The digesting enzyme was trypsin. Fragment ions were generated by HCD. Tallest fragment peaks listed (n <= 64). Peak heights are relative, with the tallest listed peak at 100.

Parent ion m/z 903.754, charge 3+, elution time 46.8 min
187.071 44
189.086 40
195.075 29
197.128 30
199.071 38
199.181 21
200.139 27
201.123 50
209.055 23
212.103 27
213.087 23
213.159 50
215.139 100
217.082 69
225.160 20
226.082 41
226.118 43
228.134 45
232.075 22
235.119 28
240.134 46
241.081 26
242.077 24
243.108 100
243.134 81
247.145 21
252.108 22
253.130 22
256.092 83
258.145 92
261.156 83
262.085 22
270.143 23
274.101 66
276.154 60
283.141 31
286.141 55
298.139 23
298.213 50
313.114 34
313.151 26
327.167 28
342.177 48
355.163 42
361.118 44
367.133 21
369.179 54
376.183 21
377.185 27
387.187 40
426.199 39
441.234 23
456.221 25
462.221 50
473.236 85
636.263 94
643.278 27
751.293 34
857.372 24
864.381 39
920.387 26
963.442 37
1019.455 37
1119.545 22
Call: IGDTVNQVGLGYDHNYVLDC(+71.04)GEEK
Probability correct: 40%
Competing matches: something unlisted (prob. 60%)
Assignments: y5 = 636.263, a3 = 258.145, internal GDT-H2O = 256.092, internal GDT = 274.101, y2 = 276.154, b3 = 286.141, b4-H2O = 369.179, y4 = 462.221, internal VNQ = 342.177, internal GLG = 228.134, internal C(+71.04)GE = 361.118, b4 = 387.187, y7 = 864.381, y8 = 963.442, y6 = 751.293, internal NYV = 377.185, internal DHN = 367.133